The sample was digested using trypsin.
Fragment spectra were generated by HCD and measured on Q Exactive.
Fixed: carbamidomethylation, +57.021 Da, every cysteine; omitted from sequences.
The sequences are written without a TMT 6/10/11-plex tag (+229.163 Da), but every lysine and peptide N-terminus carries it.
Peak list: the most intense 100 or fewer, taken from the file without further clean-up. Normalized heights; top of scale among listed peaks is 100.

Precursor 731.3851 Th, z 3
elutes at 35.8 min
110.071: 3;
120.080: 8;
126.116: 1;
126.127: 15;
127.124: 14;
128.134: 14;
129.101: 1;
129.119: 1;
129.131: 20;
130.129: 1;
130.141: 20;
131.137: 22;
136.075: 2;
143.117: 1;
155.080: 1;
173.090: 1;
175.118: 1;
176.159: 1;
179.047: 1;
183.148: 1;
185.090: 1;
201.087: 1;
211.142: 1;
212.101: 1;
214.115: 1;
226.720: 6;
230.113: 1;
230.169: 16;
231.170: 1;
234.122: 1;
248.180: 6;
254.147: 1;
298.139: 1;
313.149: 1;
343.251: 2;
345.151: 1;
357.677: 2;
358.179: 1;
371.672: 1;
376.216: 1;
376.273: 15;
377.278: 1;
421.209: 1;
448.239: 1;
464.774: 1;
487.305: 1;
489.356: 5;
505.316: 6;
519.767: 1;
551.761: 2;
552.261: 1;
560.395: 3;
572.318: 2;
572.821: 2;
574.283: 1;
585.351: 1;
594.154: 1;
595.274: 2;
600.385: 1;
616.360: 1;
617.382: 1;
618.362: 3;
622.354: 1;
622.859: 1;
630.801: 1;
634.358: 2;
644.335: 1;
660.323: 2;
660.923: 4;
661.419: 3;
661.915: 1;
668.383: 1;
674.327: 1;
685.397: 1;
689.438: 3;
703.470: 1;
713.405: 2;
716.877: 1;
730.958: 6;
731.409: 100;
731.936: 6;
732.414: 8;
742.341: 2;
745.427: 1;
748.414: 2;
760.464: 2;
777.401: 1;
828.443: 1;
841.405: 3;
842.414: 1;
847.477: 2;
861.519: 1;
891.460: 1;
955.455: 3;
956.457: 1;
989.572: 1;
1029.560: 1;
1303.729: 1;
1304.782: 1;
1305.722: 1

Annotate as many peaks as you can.
376.273: y1, 489.356: y2, 560.395: y3, 689.438: y4, 760.464: y5, 861.519: y6, 989.572: y8, 448.239: b2, 595.274: b3, 742.341: b4, 841.405: b5, 955.455: b6, 777.401: b5-CH4SO, 891.460: b6-CH4SO, 212.101: int TGA-H2O, 230.113: int TGA, 120.080: imm F, 230.169: intact tag, 126.116: tag reporter, 126.127: tag reporter, 127.124: tag reporter, 128.134: tag reporter, 129.131: tag reporter, 130.129: tag reporter, 130.141: tag reporter, 131.137: tag reporter, 231.170: intact tag M+1, 377.278: y1 M+1, 842.414: b5 M+1, 956.457: b6 M+1

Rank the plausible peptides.
AM[Oxidation]M[Oxidation]FVNFTGATAEALK
Posterior probability: 99%